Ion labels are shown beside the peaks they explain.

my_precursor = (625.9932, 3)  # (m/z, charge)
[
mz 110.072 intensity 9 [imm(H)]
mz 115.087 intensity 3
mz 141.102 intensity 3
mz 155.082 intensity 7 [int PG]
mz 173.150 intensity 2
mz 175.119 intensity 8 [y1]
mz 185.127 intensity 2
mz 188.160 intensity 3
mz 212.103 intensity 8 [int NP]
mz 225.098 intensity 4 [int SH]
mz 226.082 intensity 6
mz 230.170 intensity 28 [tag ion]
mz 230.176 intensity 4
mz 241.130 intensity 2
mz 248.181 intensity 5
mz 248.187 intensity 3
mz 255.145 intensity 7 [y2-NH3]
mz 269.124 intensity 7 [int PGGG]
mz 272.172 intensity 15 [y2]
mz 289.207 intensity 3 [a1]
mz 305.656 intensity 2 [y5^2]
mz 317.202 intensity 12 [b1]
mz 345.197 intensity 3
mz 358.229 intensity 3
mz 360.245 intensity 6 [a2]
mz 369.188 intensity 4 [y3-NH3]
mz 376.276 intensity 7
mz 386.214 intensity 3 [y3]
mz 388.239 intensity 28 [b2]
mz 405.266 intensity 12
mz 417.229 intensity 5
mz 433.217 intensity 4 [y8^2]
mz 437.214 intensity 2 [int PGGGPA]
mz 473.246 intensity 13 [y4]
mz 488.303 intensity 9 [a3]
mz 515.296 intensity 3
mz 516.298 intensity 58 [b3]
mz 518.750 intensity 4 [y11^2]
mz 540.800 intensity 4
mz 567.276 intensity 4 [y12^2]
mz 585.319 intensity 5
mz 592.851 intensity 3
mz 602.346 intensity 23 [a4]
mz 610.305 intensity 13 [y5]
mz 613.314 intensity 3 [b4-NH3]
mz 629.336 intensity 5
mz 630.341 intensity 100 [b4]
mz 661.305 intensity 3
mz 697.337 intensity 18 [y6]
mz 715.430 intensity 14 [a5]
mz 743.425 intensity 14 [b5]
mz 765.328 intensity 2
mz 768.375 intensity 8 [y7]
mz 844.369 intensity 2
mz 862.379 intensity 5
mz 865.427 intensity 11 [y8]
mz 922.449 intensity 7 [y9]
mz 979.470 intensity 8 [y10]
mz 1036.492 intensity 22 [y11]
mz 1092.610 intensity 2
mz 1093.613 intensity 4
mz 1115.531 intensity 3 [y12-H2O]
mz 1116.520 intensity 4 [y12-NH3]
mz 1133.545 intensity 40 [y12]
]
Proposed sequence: (tmt)-SAQNLPGGGPASHSNPR, 99%
PTMs: a TMT 6/10/11-plex tag on the N-terminus
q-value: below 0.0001
Protein: Centrosomal protein of 41 kDa (CEP41, Q9BYV8)
Species: Homo sapiens
Neutral mass: 1874.958 Da

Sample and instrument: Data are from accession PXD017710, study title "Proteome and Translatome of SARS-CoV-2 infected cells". The material is from Homo sapiens. Conditions of this sample: run type: fraction series; material: cells; fraction: 4. The proteins underwent trypsin digestion. MS instrument: Q Exactive HF | fragmentation: HCD.